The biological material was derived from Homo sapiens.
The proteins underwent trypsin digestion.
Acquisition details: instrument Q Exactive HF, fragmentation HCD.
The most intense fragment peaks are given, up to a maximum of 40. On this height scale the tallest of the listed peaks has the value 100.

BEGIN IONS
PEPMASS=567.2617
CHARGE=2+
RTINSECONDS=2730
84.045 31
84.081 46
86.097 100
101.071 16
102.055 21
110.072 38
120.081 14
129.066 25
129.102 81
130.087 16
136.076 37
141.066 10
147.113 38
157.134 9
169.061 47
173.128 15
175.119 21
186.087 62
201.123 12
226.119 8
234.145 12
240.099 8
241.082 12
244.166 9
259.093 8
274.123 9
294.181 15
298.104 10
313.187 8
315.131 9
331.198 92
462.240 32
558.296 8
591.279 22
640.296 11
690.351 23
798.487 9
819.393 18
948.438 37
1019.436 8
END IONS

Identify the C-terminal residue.
Lysine [K].

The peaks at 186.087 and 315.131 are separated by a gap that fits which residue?
Subtraction gives 129.044, which matches the residue mass of glutamate (E) (129.043).

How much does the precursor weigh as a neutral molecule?
1132.509 Da; that is (m/z − 1.00728) times 2.

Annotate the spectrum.
y1 +K (147.113), y2 +S (234.145), y3 +P (331.198), y4 +M (462.240), y5 +E (591.279), y6 +V (690.351), y7 +E (819.393), y8 +E (948.438), b2 +GQ (186.087), b3 +E (315.131), y1-H2O (129.102), y1-NH3 (130.087), y3-H2O (313.187), b2-NH3 (169.061), b3-NH3 (298.104), EE-H2O internal (241.082), EE internal (259.093), immonium E-H2O (84.045), immonium K-NH3 (84.081), immonium Q (101.071), immonium E (102.055)

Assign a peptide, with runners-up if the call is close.
GQEEVEMPSK [very strong]

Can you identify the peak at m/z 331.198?
m/z 331.198 is identified as y3, representing the last 3 residues (PSK), charge 1+.